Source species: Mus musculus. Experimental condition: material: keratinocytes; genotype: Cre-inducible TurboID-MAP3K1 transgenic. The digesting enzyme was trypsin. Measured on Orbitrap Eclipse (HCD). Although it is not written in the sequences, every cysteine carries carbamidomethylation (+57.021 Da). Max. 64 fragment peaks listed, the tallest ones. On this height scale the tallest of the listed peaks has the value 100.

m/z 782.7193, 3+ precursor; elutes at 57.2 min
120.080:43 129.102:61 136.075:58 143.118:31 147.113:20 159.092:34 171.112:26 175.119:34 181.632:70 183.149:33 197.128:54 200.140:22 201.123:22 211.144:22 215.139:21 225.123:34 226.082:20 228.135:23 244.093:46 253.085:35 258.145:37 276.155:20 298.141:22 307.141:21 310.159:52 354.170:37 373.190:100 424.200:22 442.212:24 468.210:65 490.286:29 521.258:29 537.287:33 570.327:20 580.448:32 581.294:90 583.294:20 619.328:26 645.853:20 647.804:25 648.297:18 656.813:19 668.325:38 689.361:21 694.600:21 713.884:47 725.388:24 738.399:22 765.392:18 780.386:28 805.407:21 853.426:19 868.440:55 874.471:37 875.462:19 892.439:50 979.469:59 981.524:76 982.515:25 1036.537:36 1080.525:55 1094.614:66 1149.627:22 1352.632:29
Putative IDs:
* (pyro)-QIENLQATLGSQTSSWETLEK (firm, 99%)
Mass error: -1.1 ppm
Protein match: TATA element modulatory factor (Tmf1, B9EKI3)
Protein's organism: Mus musculus
Precursor neutral mass: 2345.136 Da
Order not shown by the fragments: Q1-I2, E3-N4, Q6-A7, T8-L9, G10-Q12, T18-L19
Peak assignments: 129.102 y1-H2O, 147.113 y1, 159.092 imm(W), 197.128 a2, 225.123 b2, 258.145 y2-H2O, 276.155 y2, 468.210 b4, 490.286 y4, 581.294 b5, 619.328 y5, 780.386 b7, 805.407 y6, 892.439 y7, 979.469 y8, 1080.525 y9, 1352.632 y12